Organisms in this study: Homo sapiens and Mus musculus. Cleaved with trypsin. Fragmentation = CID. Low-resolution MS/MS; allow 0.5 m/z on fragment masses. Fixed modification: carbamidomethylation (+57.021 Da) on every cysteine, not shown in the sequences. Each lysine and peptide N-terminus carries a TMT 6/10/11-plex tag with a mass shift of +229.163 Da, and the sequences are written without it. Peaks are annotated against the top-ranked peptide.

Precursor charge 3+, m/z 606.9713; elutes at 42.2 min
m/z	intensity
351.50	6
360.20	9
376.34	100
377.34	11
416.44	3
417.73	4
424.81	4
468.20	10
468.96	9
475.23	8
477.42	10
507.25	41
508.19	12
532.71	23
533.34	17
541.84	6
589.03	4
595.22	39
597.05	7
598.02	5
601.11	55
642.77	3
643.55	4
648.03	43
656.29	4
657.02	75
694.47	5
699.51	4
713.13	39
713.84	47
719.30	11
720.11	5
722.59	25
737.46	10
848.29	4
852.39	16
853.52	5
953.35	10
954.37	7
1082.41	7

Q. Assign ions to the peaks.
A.
mz,ion
376.34,y1+
507.25,y2+
737.46,y4+
694.47,b3+
852.39,b5+
953.35,b6+
477.42,b6++
1082.41,b7+
541.84,b7++
657.02,b9++
722.59,b10++
719.30,y4-H2O+
424.81,y5-H2O++
475.23,y6-H2O++
417.73,b5-H2O++
468.20,b6-H2O++
532.71,b7-H2O++
648.03,b9-H2O++
713.13,b10-H2O++
601.11,precursor-H2O+++
377.34,y1+ isotope
508.19,y2+ isotope
720.11,y4-H2O+ isotope
853.52,b5+ isotope
954.37,b6+ isotope

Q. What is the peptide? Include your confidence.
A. WDYSATEETMK
Estimated confidence: secure, 99%

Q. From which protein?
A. Lariat debranching enzyme (Dbr1, Q923B1, Mus musculus), residues 315 to 325.

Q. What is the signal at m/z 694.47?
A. The peak at m/z 694.47 comes from b3+, that is, the first 3 residues (WDY), charge 1+.

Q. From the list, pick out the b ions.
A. b3, b5, b6, b7, b9 and b10.